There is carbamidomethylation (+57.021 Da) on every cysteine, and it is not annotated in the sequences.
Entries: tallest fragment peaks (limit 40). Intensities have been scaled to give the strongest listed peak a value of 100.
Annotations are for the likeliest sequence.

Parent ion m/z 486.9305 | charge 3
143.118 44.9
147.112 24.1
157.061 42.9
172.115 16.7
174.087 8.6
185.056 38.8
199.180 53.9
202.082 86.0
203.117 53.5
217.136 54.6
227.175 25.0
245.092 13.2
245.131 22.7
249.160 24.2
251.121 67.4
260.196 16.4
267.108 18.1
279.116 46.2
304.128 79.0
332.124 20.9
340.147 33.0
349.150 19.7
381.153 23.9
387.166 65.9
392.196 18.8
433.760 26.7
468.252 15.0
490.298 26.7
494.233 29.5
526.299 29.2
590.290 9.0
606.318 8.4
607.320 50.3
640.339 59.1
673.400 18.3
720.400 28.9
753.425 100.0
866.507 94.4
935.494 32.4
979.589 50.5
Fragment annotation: y1+ +K at 147.112; y2+ +L at 260.196; y4+ +HE at 526.299; y5+ +N at 640.339; y6+ +I at 753.425; y7+ +L at 866.507; y7++ at 433.760; y8+ +I at 979.589; y8++ at 490.298; b2+ +SN at 202.082; b3+ +F at 349.150; b2-NH3+ at 185.056; b3-NH3+ at 332.124; a2+ at 174.087; internal IL-CO at 199.180; internal MI-CO at 217.136; internal IL at 227.175; internal MI at 245.131; internal FM-CO at 251.121; internal HE at 267.108; internal FM at 279.116; internal NHE at 381.153; internal INHE at 494.233
Peptide: SNFMILINHELK, confident, 99%
Mods: none
Formula: C66H107N17O18S
Theoretical neutral mass: 1457.7701 Da
Measured neutral mass: 1457.770 Da

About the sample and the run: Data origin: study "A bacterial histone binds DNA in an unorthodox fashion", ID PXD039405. Sample details: organism: Bdellovibrio bacteriovorus; material: cells; extract: whole cell extract; method: Q Exactive, HCD, 120 min gradient. For digestion, trypsin was used. Tandem mass spectra were obtained by HCD.